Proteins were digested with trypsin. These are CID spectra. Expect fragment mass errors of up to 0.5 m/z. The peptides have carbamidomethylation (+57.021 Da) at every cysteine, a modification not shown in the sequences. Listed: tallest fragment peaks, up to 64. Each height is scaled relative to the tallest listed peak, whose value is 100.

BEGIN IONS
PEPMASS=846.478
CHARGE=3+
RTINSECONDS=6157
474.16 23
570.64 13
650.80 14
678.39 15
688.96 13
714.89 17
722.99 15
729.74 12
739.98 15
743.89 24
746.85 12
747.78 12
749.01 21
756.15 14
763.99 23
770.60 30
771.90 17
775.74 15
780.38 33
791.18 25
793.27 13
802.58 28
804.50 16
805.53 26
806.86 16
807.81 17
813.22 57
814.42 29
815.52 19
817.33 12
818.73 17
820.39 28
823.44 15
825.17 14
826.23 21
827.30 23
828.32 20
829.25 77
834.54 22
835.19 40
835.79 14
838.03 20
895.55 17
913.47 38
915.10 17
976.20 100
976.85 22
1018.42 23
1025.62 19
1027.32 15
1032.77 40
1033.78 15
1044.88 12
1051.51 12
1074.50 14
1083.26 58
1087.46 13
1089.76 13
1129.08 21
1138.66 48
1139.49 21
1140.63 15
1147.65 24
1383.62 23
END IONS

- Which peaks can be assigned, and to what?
  474.16,y4
770.60,b7
813.22,b15++ or y14++
814.42,y7
815.52,y7 13C
823.44,b8-H2O
913.47,y8
976.20,b18++
1025.62,b10
1032.77,b19++
1083.26,b20++
1147.65,b21++ or y21++
1383.62,b13

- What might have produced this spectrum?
  FPILVSLAALNEDQLVQVLTEPK [secure]

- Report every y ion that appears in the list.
  y4, y7 and y8.

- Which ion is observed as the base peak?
  The peak at m/z 976.20 is b18++: the first 18 residues (FPILVSLAALNEDQLVQV), charge 2+.